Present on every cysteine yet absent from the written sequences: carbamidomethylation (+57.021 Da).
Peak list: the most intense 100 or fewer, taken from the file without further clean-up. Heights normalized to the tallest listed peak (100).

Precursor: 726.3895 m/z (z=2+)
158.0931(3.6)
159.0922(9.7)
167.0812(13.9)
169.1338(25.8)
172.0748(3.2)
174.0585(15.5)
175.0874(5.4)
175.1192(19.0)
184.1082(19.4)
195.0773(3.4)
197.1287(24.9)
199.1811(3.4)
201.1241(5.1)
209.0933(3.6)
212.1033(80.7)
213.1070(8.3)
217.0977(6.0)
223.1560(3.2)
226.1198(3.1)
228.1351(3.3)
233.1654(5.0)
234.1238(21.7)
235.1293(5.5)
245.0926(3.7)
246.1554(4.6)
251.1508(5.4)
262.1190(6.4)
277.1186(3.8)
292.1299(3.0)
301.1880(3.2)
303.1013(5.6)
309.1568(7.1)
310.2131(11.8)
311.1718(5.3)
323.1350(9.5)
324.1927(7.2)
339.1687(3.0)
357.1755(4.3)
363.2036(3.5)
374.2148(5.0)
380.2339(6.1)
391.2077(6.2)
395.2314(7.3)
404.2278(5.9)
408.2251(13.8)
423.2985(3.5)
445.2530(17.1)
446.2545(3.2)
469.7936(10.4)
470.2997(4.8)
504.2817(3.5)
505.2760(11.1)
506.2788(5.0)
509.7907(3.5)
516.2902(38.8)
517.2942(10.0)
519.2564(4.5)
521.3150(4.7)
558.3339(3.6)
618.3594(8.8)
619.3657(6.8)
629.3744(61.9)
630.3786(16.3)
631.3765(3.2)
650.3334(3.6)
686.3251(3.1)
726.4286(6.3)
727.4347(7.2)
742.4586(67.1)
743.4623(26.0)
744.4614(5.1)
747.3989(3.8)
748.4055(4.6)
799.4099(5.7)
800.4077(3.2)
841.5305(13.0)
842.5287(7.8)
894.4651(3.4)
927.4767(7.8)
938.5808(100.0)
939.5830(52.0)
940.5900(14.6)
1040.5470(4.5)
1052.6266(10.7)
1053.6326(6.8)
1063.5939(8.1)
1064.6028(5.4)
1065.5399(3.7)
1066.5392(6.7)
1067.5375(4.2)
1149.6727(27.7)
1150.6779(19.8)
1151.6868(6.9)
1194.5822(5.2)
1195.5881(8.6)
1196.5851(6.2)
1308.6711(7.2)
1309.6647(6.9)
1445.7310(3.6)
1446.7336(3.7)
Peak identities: 158.0931 = y1-NH3, 169.1338 = internal-PV-CO, 174.0585 = b1, 175.1192 = y1, 184.1082 = internal-PN-CO, 197.1287 = internal-PV, 212.1033 = internal-PN, 213.1070 = internal-PN isotope, 246.1554 = y2, 303.1013 = b2, 309.1568 = internal-PNP, 310.2131 = internal-PVI, 311.1718 = internal-NPV, 374.2148 = y3, 408.2251 = internal-PNPV, 423.2985 = internal-PVII, 445.2530 = y4, 446.2545 = y4 isotope, 469.7936 = y9 2+, 470.2997 = y9 2+ isotope, 516.2902 = y5, 517.2942 = y5 isotope, 629.3744 = y6, 630.3786 = y6 isotope, 631.3765 = y6 2nd isotope, 742.4586 = y7, 743.4623 = y7 isotope, 744.4614 = y7 2nd isotope, 841.5305 = y8, 842.5287 = y8 isotope, 938.5808 = y9, 939.5830 = y9 isotope, 940.5900 = y9 2nd isotope, 1052.6266 = y10, 1053.6326 = y10 isotope, 1149.6727 = y11, 1150.6779 = y11 isotope, 1151.6868 = y11 2nd isotope
Top hit: (ac)-MEPNPVIIAAQAR (prob. 0.99)
Elemental formula: C63H106N18O19S | Calculated mass: 1450.7602 Da | Precursor mass error: +2.9 ppm | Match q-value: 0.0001 | From protein: palmitoyl-protein hydrolase (692950, Q2F5Q1) | Species: Bombyx mori | Observed mass: 1450.764 Da | Order taken from the database: none
Apparently also in the isolation window: NFELNIHLEGNFELTGATR (3+, m/z 725.70): 262.1190 = b2, 404.2278 = y4, 505.2760 = y5, 618.3594 = y6, 747.3989 = y7, 894.4651 = y8, 1065.5399 = y10, 1194.5822 = y11

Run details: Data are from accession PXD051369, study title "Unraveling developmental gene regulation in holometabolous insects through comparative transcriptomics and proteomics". The material is from Bombyx mori. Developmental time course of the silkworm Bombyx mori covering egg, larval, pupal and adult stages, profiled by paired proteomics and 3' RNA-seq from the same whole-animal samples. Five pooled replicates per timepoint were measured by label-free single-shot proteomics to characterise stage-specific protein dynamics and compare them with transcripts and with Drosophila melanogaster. Sample details: material: whole animal; time: egg, freshly laid (white); stage: egg. Proteolysis: trypsin. MS instrument: Orbitrap Exploris 480 | fragmentation: HCD.